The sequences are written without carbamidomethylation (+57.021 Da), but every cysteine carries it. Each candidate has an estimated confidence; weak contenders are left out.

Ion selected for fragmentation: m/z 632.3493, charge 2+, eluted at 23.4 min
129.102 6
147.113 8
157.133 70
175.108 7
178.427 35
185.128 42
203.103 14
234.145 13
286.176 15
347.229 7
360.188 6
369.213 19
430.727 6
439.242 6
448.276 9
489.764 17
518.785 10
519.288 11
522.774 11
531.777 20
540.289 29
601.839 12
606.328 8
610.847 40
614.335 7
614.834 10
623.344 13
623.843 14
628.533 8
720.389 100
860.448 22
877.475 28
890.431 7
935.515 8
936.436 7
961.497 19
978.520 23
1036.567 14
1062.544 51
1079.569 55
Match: AITTR[+0.9840]SGQTLSK (90%)
Modifications: citrullination on R5
Calculated mass: 1262.6830 Da
Protein: Proteoglycan 4 (PRG4, Q92954)
Residues: 1387-1398
Protein's organism: Homo sapiens
Residues whose order the peaks leave open: A1-I2, S6-Q8
Peak assignments: 129.102 [y1-H2O], 147.113 [y1], 157.133 [a2], 175.108 [int(TT-CO)], 185.128 [b2], 203.103 [int(TT)], 234.145 [y2], 286.176 [b3], 347.229 [y3], 360.188 [int(TTR[+0.9840])], 369.213 [b4-H2O], 430.727 [y8-NH3++], 439.242 [y8++], 448.276 [y4], 489.764 [y9++], 531.777 [y10-NH3++], 540.289 [y10++], 623.344 [precursor-H2O++], 623.843 [precursor-H2O++ isotope], 720.389 [y7], 860.448 [y8-NH3], 877.475 [y8], 961.497 [y9-NH3], 978.520 [y9], 1062.544 [y10-NH3], 1079.569 [y10]

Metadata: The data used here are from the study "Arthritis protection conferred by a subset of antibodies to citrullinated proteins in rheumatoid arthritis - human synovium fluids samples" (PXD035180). The sample was taken from Homo sapiens. The sample: material: synovial fluid, immunoprecipitated; clinical group: rheumatoid arthritis. The protein sample was treated with trypsin for digestion. MS/MS on Orbitrap Fusion Lumos, fragmentation by HCD.